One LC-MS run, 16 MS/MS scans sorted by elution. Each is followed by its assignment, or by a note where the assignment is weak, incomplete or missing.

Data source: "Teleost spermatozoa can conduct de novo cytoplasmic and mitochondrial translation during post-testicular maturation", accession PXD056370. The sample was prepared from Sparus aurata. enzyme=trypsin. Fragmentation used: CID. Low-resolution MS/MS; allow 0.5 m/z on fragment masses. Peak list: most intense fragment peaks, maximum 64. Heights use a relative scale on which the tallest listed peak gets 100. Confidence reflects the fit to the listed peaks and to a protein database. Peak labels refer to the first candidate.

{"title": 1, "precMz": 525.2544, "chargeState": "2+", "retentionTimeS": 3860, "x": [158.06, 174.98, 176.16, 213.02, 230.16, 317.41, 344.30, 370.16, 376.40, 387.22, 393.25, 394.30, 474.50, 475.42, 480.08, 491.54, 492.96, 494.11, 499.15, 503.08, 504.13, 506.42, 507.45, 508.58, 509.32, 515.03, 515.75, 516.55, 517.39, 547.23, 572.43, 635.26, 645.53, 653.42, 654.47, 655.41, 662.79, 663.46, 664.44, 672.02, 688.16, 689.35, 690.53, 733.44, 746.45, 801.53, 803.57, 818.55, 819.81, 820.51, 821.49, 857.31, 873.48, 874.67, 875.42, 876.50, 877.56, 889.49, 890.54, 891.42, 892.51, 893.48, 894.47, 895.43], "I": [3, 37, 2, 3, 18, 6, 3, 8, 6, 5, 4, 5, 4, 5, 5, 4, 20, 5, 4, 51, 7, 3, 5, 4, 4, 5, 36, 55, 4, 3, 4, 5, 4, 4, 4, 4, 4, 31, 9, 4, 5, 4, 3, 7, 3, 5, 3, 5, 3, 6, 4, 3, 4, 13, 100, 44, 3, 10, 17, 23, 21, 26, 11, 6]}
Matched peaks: -
Top candidate: no confident match

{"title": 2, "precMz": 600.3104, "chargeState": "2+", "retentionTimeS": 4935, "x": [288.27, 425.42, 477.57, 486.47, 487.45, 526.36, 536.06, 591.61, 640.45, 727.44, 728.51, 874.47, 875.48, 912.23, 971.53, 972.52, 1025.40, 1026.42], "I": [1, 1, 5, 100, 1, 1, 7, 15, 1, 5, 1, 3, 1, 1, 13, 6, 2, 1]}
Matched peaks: y2 (288.27) | y4 (526.36) | y6 (727.44) | y7 (874.47) | y8 (971.53) | y8^2 (486.47) | y9^2 (536.06) | b9 (1025.40) | y8-18^2 (477.57) | p-18^2 (591.61) | y6 iso1 (728.51) | y7 iso1 (875.48) | y8 iso1 (972.52) | b9 iso1 (1026.42)
Top candidate: (+42.01)-SVPFSNTHLR
Confidence in the match: 0.99
Calculated monoisotopic mass: 1198.6095 Da | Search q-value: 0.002 | Protein: Sperm autoantigenic protein 17 (A0A671WIX9) | Species: Sparus aurata

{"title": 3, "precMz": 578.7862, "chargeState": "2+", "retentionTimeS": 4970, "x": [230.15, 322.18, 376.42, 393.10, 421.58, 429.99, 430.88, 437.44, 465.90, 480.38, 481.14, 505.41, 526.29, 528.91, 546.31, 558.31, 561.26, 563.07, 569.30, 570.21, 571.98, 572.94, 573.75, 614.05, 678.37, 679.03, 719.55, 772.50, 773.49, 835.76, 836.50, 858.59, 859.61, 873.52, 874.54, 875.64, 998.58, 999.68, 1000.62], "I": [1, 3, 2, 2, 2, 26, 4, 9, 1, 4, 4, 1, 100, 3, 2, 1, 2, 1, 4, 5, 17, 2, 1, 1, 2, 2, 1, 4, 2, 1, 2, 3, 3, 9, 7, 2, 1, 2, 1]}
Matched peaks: -
Top candidate: not identified

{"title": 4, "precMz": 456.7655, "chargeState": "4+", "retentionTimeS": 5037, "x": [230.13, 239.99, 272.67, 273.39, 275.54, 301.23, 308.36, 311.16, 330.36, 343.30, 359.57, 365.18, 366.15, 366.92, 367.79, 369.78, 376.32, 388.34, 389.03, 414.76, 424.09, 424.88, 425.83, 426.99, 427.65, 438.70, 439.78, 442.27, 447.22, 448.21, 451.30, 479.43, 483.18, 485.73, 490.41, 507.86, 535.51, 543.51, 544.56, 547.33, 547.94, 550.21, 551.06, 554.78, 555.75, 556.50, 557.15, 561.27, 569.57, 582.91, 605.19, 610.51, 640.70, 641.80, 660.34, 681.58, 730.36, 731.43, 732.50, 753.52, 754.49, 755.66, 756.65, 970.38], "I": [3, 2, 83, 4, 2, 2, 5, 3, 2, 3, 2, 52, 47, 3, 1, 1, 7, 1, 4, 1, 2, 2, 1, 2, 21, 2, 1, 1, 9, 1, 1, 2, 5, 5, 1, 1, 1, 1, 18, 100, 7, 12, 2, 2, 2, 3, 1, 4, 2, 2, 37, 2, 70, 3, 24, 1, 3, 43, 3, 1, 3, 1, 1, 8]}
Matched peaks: y1 (376.32) | y2 (447.22) | y3 (544.56) | y3^2 (272.67) | y4^2 (308.36) | y7^2 (427.65) | y10^2 (547.33) | b3 (561.27) | b4 (660.34) | b5 (731.43) | b8 (970.38) | b8^2 (485.73) | b11^2 (605.19) | b12^2 (640.70) | y2 iso1 (448.21)
Top candidate: (+229.16)-MAEVAPAAPAAAPAK(+229.16)
Confidence in the match: 0.99
Calculated monoisotopic mass: 1823.0381 Da | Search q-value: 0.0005 | Protein: Histone H1 (A0A671WNY4) | Species: Sparus aurata

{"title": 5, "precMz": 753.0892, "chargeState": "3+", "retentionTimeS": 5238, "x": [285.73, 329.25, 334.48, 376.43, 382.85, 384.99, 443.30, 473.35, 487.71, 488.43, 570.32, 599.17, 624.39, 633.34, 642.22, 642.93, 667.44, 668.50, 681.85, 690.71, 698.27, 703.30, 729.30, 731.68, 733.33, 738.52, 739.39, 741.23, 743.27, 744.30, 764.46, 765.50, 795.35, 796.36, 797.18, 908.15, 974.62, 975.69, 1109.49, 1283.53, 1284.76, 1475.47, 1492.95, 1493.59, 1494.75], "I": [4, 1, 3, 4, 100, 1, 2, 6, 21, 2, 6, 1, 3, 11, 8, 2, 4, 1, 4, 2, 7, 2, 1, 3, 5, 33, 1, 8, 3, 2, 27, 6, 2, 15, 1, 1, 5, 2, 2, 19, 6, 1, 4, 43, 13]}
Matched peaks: y1 (376.43) | y2 (473.35) | y3 (570.32) | y3^2 (285.73) | y4 (667.44) | y5 (764.46) | y5^2 (382.85) | y7 (974.62) | y7^2 (487.71) | y12^2 (731.68) | b1 (329.25) | b2 (443.30) | b8 (1109.49) | b10 (1283.53) | b10^2 (642.22) | b11^2 (690.71) | b12 (1493.59) | b10-18^2 (633.34) | b11-18^2 (681.85) | b12-18^2 (738.52) | b5 or b13^2 (796.36) | y5 iso1 (765.50) | y7 iso1 (975.69) | b12 iso1 (1494.75)
Top candidate: (+229.16)-VNPQQPTDSSPIPPPPK(+229.16)
Confidence in the match: 0.99
Calculated monoisotopic mass: 2256.2520 Da | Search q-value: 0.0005 | Protein: Axonemal dynein light intermediate polypeptide 1 (DNALI1, A0A671WG23) | Species: Sparus aurata

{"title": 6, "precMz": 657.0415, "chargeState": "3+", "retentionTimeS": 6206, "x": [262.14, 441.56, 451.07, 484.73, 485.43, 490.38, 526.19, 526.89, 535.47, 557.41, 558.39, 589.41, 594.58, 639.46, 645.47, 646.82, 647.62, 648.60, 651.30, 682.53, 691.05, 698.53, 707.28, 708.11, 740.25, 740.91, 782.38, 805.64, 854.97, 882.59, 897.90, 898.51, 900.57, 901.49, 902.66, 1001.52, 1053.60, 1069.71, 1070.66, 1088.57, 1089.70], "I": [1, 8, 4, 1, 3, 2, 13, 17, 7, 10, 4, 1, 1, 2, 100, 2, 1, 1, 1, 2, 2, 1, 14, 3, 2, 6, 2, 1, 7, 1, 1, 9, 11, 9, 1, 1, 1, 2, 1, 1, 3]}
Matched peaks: b12^2 (740.91)
Top candidate: (+229.16)-EPVLLDAAELSLSQVR
Confidence in the match: 0.65

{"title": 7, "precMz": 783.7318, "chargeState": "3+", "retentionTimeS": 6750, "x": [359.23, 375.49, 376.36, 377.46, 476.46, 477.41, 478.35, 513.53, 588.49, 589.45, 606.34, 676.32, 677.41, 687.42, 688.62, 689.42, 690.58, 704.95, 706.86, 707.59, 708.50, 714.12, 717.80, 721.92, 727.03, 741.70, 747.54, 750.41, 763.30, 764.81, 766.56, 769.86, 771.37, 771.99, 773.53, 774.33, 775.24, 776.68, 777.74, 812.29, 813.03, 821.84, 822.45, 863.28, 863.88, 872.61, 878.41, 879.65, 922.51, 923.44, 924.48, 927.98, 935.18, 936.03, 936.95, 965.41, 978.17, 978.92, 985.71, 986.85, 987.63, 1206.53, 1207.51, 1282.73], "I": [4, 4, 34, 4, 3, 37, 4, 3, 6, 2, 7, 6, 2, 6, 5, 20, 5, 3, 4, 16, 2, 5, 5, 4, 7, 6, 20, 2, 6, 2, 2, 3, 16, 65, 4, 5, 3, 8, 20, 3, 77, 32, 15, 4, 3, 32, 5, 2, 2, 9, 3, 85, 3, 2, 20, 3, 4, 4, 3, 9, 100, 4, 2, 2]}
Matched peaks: y1 (376.36) | y2 (477.41) | y3 (606.34) | y4 (707.59) | b3 (513.53) | b4 (676.32) | b6 (923.44) | b9 (1282.73) | b10^2 (721.92) | b11^2 (771.99) | b12^2 (821.84) | b13^2 (872.61) | b14^2 (936.95) | b15^2 (987.63) | y1-17 (359.23) | y4-18 (689.42) | b12-18^2 (813.03) | b14-18^2 (927.98) | p-18^3 (777.74) | y1 iso1 (377.46) | y2 iso1 (478.35) | b4 iso1 (677.41) | y4-18 iso1 (690.58) | y4 iso1 (708.50) | b6 iso1 (924.48)
Top candidate: (+229.16)-IAVYSC(+57.02)PFDC(+57.02)TVTETK(+229.16)
Confidence in the match: 0.99
Calculated monoisotopic mass: 2348.1798 Da | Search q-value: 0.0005 | Protein: T-complex protein 1 subunit theta (CCT8, A0A671WRU4) | Species: Sparus aurata

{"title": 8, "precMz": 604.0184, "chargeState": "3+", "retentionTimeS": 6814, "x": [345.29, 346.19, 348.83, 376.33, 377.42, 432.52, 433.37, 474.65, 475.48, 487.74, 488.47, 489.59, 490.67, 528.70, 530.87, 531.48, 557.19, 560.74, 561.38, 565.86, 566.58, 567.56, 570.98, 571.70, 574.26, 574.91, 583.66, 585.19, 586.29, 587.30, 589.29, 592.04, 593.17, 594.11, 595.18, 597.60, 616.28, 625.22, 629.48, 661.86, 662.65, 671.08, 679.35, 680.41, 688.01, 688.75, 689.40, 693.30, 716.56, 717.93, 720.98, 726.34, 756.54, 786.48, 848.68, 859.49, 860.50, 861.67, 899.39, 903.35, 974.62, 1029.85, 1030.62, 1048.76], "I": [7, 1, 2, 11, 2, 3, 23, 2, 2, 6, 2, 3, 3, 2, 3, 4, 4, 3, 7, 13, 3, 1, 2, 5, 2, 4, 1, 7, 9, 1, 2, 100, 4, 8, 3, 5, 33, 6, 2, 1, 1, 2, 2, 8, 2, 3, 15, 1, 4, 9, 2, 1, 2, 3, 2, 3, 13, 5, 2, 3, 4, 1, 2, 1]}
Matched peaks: y1 (376.33) | y2 (433.37) | y3 (561.38) | b7 (974.62) | b8^2 (531.48) | b9^2 (574.91) | b11^2 (689.40) | b12^2 (717.93) | b9-18^2 (565.86) | b10-18^2 (616.28) | y1 iso1 (377.42)
Top candidate: (+229.16)-TVLNVFASSTQGK(+229.16)
Confidence in the match: 0.90
Calculated monoisotopic mass: 1809.0402 Da | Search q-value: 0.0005 | Protein: EF-hand domain-containing family member C2 (EFHC2, A0A671TRE6) | Species: Sparus aurata

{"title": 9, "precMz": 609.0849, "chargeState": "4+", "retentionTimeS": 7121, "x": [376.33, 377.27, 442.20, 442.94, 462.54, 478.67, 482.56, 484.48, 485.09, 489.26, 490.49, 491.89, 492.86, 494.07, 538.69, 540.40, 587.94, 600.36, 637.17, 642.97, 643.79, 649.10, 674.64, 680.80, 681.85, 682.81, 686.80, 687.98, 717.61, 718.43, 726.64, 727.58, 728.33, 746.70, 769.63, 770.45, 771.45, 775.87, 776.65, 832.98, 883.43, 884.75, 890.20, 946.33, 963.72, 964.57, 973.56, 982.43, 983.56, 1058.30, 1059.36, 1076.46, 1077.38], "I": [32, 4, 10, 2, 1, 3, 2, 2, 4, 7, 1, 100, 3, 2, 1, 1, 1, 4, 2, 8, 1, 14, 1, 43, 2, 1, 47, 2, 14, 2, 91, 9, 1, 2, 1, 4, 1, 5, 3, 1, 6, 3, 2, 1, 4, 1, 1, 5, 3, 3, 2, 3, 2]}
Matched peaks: y1 (376.33) | y2 (489.26) | y11^2 (726.64) | y12^2 (775.87) | y14^2 (890.20) | b5 (770.45) | b6 (883.43) | b6^2 (442.20) | b7 (982.43) | b7^2 (491.89) | y11-18^2 (717.61) | y1 iso1 (377.27) | b5 iso1 (771.45) | b7 iso1 (983.56)
Top candidate: (+229.16)-QSPIDIVPNEAVYDSSLK(+229.16)
Confidence in the match: 0.90
Calculated monoisotopic mass: 2432.3205 Da | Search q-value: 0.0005 | Protein: Carbonic anhydrase (cahz, A0A671VMP8) | Species: Sparus aurata

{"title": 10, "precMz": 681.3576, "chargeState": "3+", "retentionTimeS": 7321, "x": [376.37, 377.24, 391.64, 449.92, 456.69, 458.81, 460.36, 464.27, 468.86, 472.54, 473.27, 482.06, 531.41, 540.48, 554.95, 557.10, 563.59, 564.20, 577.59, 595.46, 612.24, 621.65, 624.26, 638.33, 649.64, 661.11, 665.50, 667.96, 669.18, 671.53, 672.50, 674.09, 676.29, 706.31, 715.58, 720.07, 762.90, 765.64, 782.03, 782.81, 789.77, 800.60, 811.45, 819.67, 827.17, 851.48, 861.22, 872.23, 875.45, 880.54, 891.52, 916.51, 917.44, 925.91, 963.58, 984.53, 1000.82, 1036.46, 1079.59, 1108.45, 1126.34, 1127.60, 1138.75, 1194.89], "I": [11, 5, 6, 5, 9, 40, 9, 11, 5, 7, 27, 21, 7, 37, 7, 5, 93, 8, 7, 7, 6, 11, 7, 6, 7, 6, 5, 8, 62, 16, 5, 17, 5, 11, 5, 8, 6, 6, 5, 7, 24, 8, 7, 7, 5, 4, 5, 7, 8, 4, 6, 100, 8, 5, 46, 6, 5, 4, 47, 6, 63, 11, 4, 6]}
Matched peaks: y4 (464.27) | y6 (706.31) | y8 (916.51) | y8^2 (458.81) | y9 (1079.59) | y9^2 (540.48) | y10^2 (621.65) | b5 (800.60) | b6 (963.58) | b7^2 (563.59) | b9^2 (669.18) | b11^2 (789.77) | a4 (671.53) | y8 iso1 (917.44)
Top candidate: (+229.16)-ELLNTYYPIEIDSSR
Confidence in the match: 0.99
Calculated monoisotopic mass: 2041.0571 Da | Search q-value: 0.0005 | Protein: 5'-nucleotidase (NT5C3B, A0A671XPD1) | Species: Sparus aurata

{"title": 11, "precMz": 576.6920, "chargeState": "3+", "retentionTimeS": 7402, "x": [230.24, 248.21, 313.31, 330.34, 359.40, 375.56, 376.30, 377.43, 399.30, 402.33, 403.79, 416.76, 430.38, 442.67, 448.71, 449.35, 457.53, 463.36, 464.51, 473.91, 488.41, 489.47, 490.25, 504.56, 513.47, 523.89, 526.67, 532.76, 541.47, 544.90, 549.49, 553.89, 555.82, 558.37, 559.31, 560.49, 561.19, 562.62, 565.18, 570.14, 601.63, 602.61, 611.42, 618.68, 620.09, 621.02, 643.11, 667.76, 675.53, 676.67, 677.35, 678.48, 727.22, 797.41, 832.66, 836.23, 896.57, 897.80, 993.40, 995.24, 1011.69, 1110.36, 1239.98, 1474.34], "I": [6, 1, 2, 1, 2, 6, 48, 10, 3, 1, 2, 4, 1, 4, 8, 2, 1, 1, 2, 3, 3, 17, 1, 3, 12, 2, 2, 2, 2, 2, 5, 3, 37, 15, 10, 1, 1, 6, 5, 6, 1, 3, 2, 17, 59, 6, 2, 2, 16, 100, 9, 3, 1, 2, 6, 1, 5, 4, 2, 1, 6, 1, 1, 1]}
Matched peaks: y1 (376.30) | y2 (489.47) | y3 (618.68) | y5 (832.66) | y5^2 (416.76) | b5^2 (399.30) | b6 (896.57) | b7 (1011.69) | b8^2 (555.82) | b9^2 (620.09) | b10^2 (676.67) | b9-18^2 (611.42) | y1 iso1 (377.43)
Top candidate: (+229.16)-LILNNVDVELK(+229.16)
Confidence in the match: 0.99
Calculated monoisotopic mass: 1727.0599 Da | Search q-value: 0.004 | Protein: Isocitrate dehydrogenase [NADP] (IDH2, A0A671XGY4) | Species: Sparus aurata

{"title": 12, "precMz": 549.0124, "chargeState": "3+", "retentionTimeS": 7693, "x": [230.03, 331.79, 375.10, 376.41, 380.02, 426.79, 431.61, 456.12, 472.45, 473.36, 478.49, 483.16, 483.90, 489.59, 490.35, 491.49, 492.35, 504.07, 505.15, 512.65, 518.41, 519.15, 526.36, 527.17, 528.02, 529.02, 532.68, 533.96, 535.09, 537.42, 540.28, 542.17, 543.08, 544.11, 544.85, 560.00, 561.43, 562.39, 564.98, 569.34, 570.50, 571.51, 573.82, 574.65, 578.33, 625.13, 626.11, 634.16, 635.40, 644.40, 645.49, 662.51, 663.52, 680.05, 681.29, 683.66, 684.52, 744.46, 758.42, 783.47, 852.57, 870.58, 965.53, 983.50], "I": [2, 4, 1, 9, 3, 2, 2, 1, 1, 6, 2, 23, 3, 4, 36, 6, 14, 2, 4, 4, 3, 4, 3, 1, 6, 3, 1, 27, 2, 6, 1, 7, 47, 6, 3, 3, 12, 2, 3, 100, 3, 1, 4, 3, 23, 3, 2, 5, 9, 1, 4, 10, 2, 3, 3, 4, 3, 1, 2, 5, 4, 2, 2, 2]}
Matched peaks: y1 (376.41) | y2 (490.35) | y3 (561.43) | y4 (662.51) | y4^2 (331.79) | b6 (870.58) | b7^2 (492.35) | b9^2 (578.33) | b10^2 (635.40) | y2-17 (473.36) | b6-18 (852.57) | b8-18^2 (533.96) | b9-18^2 (569.34) | y2 iso1 (491.49) | y3 iso1 (562.39) | y4 iso1 (663.52)
Top candidate: (+229.16)-VLELVSITANK(+229.16)
Confidence in the match: 0.98
Calculated monoisotopic mass: 1644.0228 Da | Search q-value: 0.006 | Protein: Serine hydroxymethyltransferase (SHMT2, A0A671VP96) | Species: Sparus aurata

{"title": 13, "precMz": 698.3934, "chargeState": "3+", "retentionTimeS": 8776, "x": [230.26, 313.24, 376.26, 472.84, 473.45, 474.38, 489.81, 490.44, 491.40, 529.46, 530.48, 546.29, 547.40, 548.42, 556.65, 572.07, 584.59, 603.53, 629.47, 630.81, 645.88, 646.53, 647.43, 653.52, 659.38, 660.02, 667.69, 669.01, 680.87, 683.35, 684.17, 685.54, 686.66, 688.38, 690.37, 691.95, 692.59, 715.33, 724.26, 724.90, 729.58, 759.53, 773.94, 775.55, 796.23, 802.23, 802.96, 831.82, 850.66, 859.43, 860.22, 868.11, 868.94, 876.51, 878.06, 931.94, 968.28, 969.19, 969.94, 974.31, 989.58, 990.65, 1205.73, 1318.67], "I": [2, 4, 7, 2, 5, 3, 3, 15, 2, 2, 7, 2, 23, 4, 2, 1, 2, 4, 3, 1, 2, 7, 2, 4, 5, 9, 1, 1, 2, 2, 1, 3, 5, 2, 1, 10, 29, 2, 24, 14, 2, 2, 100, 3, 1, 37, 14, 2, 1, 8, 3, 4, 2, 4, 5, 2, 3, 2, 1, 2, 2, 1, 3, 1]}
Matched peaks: y1 (376.26) | y2 (490.44) | y3 (547.40) | y4 (646.53) | y5 (775.55) | b6 (876.51) | b9 (1205.73) | b9^2 (603.53) | b10^2 (660.02) | b11^2 (724.26) | b12^2 (773.94) | b14^2 (859.43) | y2-17 (473.45) | y3-17 (530.48) | y4-17 (629.47) | b13^2 or y13-17^2 (802.23) | p-18^3 (692.59) | y2 iso1 (491.40) | y3 iso1 (548.42) | y4 iso1 (647.43)
Top candidate: (+229.16)-MLPSAFLTDLEVGNK(+229.16)
Confidence in the match: 0.99
Calculated monoisotopic mass: 2092.1644 Da | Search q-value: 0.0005 | Protein: Zgc:153738 (IQCA1, A0A671YWD1) | Species: Sparus aurata

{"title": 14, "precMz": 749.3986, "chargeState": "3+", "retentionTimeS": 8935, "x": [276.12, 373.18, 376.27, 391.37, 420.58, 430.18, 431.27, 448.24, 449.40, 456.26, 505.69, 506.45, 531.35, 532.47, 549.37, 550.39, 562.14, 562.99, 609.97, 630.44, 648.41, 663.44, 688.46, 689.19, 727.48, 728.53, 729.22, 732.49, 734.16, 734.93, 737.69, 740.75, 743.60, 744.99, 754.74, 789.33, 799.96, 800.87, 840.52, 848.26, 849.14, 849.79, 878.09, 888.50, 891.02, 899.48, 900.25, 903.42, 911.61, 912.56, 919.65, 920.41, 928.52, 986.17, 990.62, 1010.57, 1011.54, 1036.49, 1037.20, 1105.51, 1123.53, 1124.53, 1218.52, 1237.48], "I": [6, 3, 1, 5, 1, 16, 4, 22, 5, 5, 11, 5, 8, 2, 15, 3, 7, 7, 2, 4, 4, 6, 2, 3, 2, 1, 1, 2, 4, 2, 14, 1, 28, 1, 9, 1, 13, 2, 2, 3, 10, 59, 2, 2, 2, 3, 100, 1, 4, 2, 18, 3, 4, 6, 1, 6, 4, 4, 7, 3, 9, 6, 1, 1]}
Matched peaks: y2 (276.12) | y3 (391.37) | y4 (448.24) | y5 (549.37) | y6 (648.41) | y10 (1123.53) | b6 (840.52) | b7 (911.61) | b8 (1010.57) | b11^2 (663.44) | b13^2 (799.96) | b14^2 (849.79) | b15^2 (900.25) | b16^2 (928.52) | b17^2 (986.17) | b18^2 (1036.49) | y3-18 (373.18) | y4-18 (430.18) | y5-18 (531.35) | y6-18 (630.44) | b16-18^2 (919.65) | y4 iso1 (449.40) | y5-18 iso1 (532.47) | y5 iso1 (550.39) | b7 iso1 (912.56) | b8 iso1 (1011.54) | y10 iso1 (1124.53)
Top candidate: (+229.16)-DPITALAVIDSC(+57.02)IVTGDTR
Confidence in the match: 0.99
Calculated monoisotopic mass: 2245.1827 Da | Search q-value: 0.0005 | Protein: Cilia- and flagella-associated protein 251 (CFAP251, A0A671VNC0) | Species: Sparus aurata

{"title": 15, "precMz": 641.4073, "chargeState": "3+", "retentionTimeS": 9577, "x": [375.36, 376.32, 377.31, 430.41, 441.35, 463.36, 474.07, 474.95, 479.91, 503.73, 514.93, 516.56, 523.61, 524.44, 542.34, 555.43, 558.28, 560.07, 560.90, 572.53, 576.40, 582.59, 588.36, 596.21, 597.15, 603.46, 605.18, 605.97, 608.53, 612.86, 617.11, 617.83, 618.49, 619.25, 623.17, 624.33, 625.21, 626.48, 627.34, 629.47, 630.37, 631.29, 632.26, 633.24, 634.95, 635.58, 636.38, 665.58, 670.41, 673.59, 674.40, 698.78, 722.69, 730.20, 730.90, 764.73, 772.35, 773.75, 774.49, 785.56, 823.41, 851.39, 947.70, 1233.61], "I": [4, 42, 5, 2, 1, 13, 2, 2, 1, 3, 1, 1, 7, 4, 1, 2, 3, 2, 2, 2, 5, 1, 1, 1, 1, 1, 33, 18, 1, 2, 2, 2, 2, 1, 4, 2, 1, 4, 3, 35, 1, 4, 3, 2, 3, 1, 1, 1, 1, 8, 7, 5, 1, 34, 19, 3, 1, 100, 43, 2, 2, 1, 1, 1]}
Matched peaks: y1 (376.32) | y2 (463.36) | y3 (576.40) | b11^2 (673.59) | b12^2 (730.20) | b13^2 (773.75) | y1 iso1 (377.31)
Top candidate: (+229.16)-LPLPENLLGGLLSK(+229.16)
Confidence in the match: 0.90
Calculated monoisotopic mass: 1921.2018 Da | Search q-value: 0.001 | Protein: EF-hand domain-containing family member C2 (EFHC2, A0A671TRE6) | Species: Sparus aurata

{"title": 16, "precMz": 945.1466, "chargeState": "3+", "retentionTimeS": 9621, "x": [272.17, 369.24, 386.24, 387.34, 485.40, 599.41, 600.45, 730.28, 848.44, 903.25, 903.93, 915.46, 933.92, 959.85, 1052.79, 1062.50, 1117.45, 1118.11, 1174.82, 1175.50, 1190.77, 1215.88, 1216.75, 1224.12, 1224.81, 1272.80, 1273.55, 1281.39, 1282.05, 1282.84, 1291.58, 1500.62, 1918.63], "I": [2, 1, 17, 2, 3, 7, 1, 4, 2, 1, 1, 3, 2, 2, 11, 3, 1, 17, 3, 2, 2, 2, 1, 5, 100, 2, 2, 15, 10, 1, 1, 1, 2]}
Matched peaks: y2 (272.17) | y3 (386.24) | y4 (485.40) | y5 (599.41) | y6 (730.28) | y8 (915.46) | b5 (848.44) | b7 (1062.50) | b17^2 (1052.79) | b18^2 (1118.11) | b19^2 (1175.50) | b20^2 (1224.81) | b21^2 (1281.39) | b21-18^2 (1272.80) | y3 iso1 (387.34) | y5 iso1 (600.45)
Top candidate: (+229.16)-NLDLYDVQTSVNDVINAMNVNPR
Confidence in the match: 0.90
Calculated monoisotopic mass: 2832.4279 Da | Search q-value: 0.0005 | Protein: Mitochondria-eating protein (SPATA18, A0A671YB77) | Species: Sparus aurata